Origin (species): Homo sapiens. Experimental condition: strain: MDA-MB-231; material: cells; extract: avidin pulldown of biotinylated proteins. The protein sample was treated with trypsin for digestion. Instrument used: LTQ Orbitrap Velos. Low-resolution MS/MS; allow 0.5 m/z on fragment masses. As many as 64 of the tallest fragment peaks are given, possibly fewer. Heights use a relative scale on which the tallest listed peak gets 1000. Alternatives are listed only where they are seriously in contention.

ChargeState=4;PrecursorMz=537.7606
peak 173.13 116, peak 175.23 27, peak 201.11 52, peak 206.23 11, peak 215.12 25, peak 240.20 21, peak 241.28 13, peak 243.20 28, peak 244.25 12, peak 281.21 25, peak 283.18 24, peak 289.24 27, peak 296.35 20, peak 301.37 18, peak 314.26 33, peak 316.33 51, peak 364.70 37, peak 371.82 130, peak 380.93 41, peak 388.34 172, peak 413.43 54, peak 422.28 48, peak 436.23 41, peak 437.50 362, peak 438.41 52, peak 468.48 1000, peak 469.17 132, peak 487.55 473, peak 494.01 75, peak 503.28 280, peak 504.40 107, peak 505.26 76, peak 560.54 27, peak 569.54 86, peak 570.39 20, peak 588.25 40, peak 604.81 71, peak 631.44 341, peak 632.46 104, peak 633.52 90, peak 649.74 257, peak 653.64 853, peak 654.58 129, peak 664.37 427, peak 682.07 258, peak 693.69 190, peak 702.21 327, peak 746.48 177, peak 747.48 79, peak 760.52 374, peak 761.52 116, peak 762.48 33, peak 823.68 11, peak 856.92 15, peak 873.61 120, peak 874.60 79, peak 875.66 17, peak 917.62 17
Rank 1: (cam)-ASGDKETPPAEGEGHEAPIAK (confidence 20%) or ASGD(cam)KETPPAEGEGHEAPIAK (confidence 5%) or ASGDKE(cam)TPPAEGEGHEAPIAK (confidence 5%)
Measured neutral mass: 2147.013 Da
Matched peaks, assuming the first: y2-NH3 = 201.11, b4 = 388.34, b8++ = 422.28, y14+++ = 468.48, y11++ = 569.54, y12++ = 604.81, y13++ = 653.64, y14++ = 702.21, b7 = 746.48, b15++ = 760.52